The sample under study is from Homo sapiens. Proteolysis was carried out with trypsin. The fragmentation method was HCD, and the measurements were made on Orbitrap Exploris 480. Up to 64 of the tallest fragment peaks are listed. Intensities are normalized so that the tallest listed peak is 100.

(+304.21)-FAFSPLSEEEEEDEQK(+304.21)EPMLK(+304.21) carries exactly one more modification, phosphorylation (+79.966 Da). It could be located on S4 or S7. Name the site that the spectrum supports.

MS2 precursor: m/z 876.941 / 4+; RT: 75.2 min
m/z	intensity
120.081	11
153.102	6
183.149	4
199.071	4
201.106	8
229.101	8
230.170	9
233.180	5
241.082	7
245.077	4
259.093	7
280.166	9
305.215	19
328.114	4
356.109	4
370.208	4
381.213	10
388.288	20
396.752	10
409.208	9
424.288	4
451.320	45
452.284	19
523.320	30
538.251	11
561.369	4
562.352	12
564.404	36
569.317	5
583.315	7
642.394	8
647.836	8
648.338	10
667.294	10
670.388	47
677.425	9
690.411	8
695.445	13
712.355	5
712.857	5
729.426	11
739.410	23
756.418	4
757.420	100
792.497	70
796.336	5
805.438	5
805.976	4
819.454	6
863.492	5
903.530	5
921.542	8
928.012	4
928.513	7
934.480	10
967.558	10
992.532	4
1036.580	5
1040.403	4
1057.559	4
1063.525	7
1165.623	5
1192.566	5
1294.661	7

S7 bears the modification, and the peptide is (+304.21)-FAFSPLS(+79.97)EEEEEDEQK(+304.21)EPMLK(+304.21). The ion evidence from b4+ at 757.420 and b6+ at 967.558 matches a modified S7 and not a modification on S4.

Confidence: 0.98
Annotated peaks:
| m/z | ion |
|---|---|
| 120.08 | Imm-F |
| 201.11 | internal PM-CO |
| 229.10 | internal PM |
| 241.08 | internal EE-H2O |
| 245.08 | internal ED |
| 259.09 | internal EE |
| 305.22 | tag ion |
| 396.75 | y4++ |
| 424.29 | a1+ |
| 451.32 | y1+ |
| 452.28 | b1+ |
| 523.32 | b2+ |
| 561.37 | internal QK(+304.21) |
| 562.35 | internal K(+304.21)E |
| 564.40 | y2+ |
| 642.39 | a3+ |
| 670.39 | b3+ |
| 677.43 | y6++ |
| 690.41 | internal EQK(+304.21) |
| 695.45 | y3+ |
| 729.43 | a4+ |
| 739.41 | b4-H2O+ |
| 757.42 | b4+ |
| 792.50 | y4+ |
| 805.44 | internal DEQK(+304.21) |
| 805.98 | y8++ |
| 819.45 | internal EQK(+304.21)E |
| 863.49 | y9++ |
| 903.53 | y5-H2O+ |
| 921.54 | y5+ |
| 928.01 | y10++ |
| 928.51 | y10++ iso1 |
| 967.56 | b6+ |
| 992.53 | y11++ |
| 1036.58 | b7-H3PO4+ |
| 1165.62 | b8-H3PO4+ |
| 1294.66 | b9-H3PO4+ |